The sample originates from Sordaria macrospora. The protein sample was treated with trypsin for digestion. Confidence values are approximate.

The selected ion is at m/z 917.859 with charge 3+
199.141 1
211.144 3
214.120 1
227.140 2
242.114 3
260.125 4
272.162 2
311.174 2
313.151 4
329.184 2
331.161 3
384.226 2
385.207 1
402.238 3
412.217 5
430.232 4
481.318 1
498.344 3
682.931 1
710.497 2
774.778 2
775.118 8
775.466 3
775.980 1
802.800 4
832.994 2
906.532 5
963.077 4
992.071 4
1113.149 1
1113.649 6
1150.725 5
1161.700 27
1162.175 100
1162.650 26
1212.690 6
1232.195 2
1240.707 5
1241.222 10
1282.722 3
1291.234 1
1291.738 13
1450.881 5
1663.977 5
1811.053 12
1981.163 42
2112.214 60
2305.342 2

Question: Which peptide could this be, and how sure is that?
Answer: AVTGTPIMGLFNVSGRPLTELVPLIR
Posterior probability: 0.99

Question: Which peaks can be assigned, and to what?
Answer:
2112.21 → y19
1981.16 → y18
1811.05 → y16
1663.98 → y15
1150.73 → y10
1450.88 → y13
1240.71 → y23++
412.22 → b5-H2O
430.23 → b5
260.13 → int. TGT
242.11 → int. TGT-H2O
1282.72 → y24-NH3++
402.24 → a5
211.14 → int. PI
498.34 → y4
272.16 → b3
2305.34 → y21-NH3
311.17 → b4-H2O
710.50 → y6
1232.20 → y23-NH3++
329.18 → b4
214.12 → int. NV
1113.15 → y20++
1291.23 → y24++
481.32 → y4-NH3

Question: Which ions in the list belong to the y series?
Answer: y4, y6, y10, y13, y15, y16, y18, y19, y20, y23 and y24.

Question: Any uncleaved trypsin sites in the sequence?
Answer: No, none.